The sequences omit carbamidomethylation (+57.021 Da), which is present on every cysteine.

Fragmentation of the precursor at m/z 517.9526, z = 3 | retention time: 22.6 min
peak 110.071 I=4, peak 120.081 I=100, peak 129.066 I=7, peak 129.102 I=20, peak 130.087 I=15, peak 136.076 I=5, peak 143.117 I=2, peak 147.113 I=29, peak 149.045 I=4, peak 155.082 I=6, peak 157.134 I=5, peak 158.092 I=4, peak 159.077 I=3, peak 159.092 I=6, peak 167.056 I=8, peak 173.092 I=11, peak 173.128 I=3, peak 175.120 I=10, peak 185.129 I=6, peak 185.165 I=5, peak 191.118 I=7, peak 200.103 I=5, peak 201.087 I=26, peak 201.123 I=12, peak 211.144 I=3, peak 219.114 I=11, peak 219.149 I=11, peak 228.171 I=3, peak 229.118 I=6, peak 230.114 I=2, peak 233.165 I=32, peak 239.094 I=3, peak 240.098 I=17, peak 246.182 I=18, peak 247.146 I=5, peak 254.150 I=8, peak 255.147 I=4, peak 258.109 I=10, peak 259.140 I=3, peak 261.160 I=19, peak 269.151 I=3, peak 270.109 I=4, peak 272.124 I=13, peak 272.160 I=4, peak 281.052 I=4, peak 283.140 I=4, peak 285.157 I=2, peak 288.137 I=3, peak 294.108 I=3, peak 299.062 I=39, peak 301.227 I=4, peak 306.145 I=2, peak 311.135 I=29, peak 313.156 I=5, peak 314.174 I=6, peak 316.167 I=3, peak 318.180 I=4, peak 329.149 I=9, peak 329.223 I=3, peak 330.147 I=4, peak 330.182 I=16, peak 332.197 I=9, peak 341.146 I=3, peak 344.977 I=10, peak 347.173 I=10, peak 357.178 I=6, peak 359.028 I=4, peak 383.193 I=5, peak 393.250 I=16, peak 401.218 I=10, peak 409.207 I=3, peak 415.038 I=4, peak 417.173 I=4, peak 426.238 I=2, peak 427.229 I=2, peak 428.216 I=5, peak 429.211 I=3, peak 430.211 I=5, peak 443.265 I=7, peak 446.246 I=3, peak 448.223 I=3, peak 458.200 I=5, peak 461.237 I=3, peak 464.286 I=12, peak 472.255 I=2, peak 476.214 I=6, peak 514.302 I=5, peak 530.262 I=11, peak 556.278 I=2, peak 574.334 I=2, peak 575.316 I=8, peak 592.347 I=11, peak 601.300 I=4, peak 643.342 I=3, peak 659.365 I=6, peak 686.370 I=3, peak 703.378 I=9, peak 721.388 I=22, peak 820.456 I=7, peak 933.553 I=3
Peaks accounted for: 147.113 is y1, 246.182 is y2, 393.250 is y3, 464.286 is y4, 592.347 is y5, 721.388 is y6, 820.456 is y7, 261.160 is b2, 332.197 is b3, 461.237 is b4, 129.102 is y1-18, 130.087 is y1-17, 228.171 is y2-18, 575.316 is y5-17, 703.378 is y6-18, 601.300 is b6-18, 233.165 is a2, 254.150 is int. ASL-18, 272.124 is int. AEA, 272.160 is int. ASL, 314.174 is int. LAE, 318.180 is int. AFV, 347.173 is int. QAF, 357.178 is int. VEQ, 428.216 is int. VEQA, 476.214 is int. EQAF, 120.081 is Imm-F
Proposed peptide: FLAEASLVEQAFVK (prob. 99%)
Modified residues: none
Bonds covered: 10 of 13
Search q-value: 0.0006
Precursor neutral mass: 1550.836 Da
Order not shown by the fragments: F1-L2, A5-L7

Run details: Digestion of the proteins employed trypsin. The measurements used Q Exactive as the mass spectrometer and HCD for fragmentation.